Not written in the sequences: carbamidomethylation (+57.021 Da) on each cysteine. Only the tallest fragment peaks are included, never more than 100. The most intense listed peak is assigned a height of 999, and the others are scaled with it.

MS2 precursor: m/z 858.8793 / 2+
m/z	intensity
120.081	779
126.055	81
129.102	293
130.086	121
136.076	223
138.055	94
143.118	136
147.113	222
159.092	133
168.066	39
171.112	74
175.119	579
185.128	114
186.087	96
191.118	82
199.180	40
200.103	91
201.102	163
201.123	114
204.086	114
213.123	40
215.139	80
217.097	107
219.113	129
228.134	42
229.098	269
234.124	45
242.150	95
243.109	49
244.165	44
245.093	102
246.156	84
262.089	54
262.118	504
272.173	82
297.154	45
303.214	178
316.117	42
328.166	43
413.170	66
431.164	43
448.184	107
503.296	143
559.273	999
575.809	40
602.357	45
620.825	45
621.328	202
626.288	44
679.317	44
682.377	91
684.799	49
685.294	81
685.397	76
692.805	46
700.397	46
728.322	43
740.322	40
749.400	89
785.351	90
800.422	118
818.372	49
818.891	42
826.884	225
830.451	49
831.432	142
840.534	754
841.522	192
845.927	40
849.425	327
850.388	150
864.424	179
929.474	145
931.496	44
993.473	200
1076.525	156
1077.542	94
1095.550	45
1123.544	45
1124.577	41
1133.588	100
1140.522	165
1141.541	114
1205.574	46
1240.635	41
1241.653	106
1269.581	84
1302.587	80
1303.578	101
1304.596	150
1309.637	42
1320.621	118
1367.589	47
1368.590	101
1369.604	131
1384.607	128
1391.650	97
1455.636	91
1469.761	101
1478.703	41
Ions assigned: 175.12: y1 +R; 303.21: y2 +K; 503.30: y4 +AE; 602.36: y5 +V; 749.40: y6 +M[Oxidation]; 864.42: y7 +D; 993.47: y8 +E; 1140.52: y9 +F; 1269.58: y10 +E; 1384.61: y11 +D; 692.81: y11^2; 1455.64: y12 +A; 728.32: y12^2; 785.35: y13^2 +N; 262.12: b2 +FN; 448.18: b4 +AD; 685.40: y6-CH4SO; 800.42: y7-CH4SO; 929.47: y8-CH4SO; 1205.57: y10-CH4SO; 626.29: y10-H2O^2; 1367.59: y11-NH3; 1391.65: y12-CH4SO; 245.09: b2-NH3; 431.16: b4-NH3; 234.12: a2; 826.88: precursor-CH4SO^2; 120.08: immonium F
Call: FNADEFEDM[Oxidation]VAEKR
Estimated confidence: 99%
Molecular formula: C73H109N19O27S; Monoisotopic mass: 1715.7461 Da; Share of listed intensity explained: 34%; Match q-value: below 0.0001; Protein: Large ribosomal subunit protein uL16 (RPL10, P27635); Taxon: Homo sapiens; Order not fixed by the main ion series: A11-E12

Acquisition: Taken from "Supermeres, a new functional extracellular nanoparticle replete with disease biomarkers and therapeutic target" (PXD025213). Sampled organism(s): Homo sapiens. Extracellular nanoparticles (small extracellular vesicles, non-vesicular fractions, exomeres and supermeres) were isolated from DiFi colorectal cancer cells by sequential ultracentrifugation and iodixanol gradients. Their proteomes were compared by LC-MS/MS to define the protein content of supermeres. enzyme=trypsin. Acquired on Q Exactive Plus with HCD.